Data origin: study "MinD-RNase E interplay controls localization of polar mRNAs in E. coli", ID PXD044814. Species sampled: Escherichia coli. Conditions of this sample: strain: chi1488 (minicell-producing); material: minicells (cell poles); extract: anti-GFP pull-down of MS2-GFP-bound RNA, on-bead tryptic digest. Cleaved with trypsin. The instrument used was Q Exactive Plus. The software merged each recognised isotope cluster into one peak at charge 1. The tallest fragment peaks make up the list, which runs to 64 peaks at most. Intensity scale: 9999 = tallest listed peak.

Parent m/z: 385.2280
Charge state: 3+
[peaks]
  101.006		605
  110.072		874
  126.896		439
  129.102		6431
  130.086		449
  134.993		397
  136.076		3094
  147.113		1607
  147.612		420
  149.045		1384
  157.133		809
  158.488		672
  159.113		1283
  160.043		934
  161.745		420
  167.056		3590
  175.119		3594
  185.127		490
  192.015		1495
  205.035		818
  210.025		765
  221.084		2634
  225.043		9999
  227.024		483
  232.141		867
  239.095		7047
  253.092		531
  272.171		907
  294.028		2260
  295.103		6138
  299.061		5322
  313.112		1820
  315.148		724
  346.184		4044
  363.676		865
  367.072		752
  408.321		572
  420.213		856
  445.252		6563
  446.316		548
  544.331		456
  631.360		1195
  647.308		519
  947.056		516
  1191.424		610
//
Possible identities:
#1 KPPTVSVVNGR	0.99
PTMs: none
Error: +0.6 ppm
Matched intensity: 19%
Source protein: Putative L,D-transpeptidase YafK (yafK, P0AAA0)
Measured neutral mass: 1152.662 Da
Order not shown by the fragments: K1-V5, S6-V7
Labelled peaks: y1 175.119, y2 232.141, y3 346.184, y4 445.252, y6 631.360